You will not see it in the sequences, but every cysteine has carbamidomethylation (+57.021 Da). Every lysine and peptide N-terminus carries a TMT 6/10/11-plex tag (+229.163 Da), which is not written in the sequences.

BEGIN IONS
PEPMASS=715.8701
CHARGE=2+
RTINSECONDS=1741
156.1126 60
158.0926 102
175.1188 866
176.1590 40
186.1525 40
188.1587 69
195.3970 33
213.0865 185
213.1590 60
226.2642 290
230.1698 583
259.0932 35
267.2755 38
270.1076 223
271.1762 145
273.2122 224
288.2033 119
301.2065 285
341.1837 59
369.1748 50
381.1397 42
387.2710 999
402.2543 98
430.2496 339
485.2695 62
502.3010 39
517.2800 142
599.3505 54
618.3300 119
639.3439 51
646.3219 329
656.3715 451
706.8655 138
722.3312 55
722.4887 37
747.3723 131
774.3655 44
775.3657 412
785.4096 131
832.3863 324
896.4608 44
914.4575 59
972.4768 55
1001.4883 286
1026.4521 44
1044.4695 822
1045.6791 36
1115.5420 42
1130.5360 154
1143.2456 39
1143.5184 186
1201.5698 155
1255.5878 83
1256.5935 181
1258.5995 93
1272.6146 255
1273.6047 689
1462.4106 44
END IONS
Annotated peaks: 175.1188 [y1 +R], 288.2033 [y2 +L], 387.2710 [y3 +V], 502.3010 [y4 +D], 599.3505 [y5 +P], 656.3715 [y6 +G], 785.4096 [y7 +E], 914.4575 [y8 +E], 1001.4883 [y9 +S], 1130.5360 [y10 +E], 301.2065 [b1 +A], 430.2496 [b2 +E], 517.2800 [b3 +S], 646.3219 [b4 +E], 775.3657 [b5 +E], 832.3863 [b6 +G], 1044.4695 [b8 +PD], 158.0926 [y1-17], 271.1762 [y2-17], 485.2695 [y4-17], 639.3439 [y6-17], 1026.4521 [b8-18], 273.2122 [a1], 402.2543 [a2], 618.3300 [a4], 747.3723 [a5], 706.8655 [p-18(2+)], 213.0865 [internal PD], 213.1590 [internal VL], 259.0932 [internal EE], 270.1076 [internal GPD], 369.1748 [internal GPDV], 230.1698 [whole tag]
Proposed peptide: AESEEGPDVLR, firm, 99%
Modifications: only the fixed ones
Chemical formula: C57[13C]4H100N15[15N]O23
Calculated monoisotopic mass: 1429.7252 Da
Precursor error: +0.3 ppm
Explained intensity: 75%
Bond coverage: 10 of 10
Protein: Protein transport protein Sec23B (SEC23B, Q15437)
Taxon: Homo sapiens
Order taken from the database: none

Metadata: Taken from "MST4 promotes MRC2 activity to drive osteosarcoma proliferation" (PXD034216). Derived from Homo sapiens. Conditions of this sample: strain: SaOS-2; material: osteosarcoma cells; tmt mix: MST4 overexpression and empty vector control, three replicates each. Digestion of the proteins employed trypsin. Tandem mass spectra were obtained on Orbitrap Fusion by means of HCD fragmentation.